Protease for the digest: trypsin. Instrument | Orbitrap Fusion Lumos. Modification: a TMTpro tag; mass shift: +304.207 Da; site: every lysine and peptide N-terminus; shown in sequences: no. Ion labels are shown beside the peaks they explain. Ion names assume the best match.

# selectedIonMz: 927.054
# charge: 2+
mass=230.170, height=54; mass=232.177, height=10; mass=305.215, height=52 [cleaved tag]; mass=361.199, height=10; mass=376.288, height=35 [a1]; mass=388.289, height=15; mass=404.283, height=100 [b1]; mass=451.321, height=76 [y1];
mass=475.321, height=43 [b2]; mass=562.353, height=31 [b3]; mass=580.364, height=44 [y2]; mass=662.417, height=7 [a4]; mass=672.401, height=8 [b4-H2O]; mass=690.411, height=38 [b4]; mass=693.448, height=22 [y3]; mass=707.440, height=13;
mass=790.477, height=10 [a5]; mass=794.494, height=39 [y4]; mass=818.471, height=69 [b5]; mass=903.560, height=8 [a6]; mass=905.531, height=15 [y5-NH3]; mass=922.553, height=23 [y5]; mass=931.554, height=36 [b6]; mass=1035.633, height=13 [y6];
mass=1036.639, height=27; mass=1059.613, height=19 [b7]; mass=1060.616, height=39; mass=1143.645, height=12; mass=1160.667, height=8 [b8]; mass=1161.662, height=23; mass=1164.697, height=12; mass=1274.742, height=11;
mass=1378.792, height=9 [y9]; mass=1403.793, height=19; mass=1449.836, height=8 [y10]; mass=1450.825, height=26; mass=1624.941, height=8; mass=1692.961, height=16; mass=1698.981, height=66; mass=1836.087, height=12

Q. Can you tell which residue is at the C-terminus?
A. That is lysine (K).

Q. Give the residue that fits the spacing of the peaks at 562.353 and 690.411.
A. Peak-to-peak difference 128.058; matches glutamine (Q), residue mass 128.059.

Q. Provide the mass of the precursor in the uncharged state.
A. Neutral mass: 1852.093 Da; formula: (m/z − 1.00728) × 2.

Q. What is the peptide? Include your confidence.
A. VASQQIQTLEK 0.99

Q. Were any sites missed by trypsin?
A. Missed cleavages: none.